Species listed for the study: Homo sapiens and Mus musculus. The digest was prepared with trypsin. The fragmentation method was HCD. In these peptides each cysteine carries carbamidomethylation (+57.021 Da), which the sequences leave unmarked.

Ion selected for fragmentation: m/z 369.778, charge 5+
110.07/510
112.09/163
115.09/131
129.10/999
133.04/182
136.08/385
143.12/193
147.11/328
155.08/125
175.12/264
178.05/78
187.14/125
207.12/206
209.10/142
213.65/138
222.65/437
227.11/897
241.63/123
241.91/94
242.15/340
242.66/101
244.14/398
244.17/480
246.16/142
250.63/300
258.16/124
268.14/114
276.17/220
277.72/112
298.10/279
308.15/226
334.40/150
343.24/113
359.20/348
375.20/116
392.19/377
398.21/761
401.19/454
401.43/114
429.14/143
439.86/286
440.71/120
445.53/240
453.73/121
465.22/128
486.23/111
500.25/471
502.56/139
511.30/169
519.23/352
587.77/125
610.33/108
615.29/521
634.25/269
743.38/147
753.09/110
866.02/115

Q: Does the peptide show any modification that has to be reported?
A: Modifications to report: none.

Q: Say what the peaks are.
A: 175.12 y1 +R, 276.17 y2 +T, 207.12 y3^2 +H, 500.25 y4 +S, 250.63 y4^2, 615.29 y5 +D, 308.15 y5^2, 743.38 y6 +K, 453.73 y7^2 +Y, 587.77 y9^2 +HM, 392.19 y9^3, 445.53 y10^3 +C, 244.14 b2 +SR, 398.21 b4 +PG, 511.30 b5 +L, 258.16 y2-H2O, 241.63 y4-H2O^2, 227.11 b2-NH3, 155.08 int. PG, 298.10 int. CH, 429.14 int. CHM, 110.07 immonium H, 112.09 immonium R-NH3, 133.04 immonium C(cam), 136.08 immonium Y

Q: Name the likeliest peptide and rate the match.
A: SRPGLCHMYKDSHTR (0.99)

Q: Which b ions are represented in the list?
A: b2, b4 and b5.

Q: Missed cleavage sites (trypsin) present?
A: The enzyme failed to cut after K10, giving a count of 1.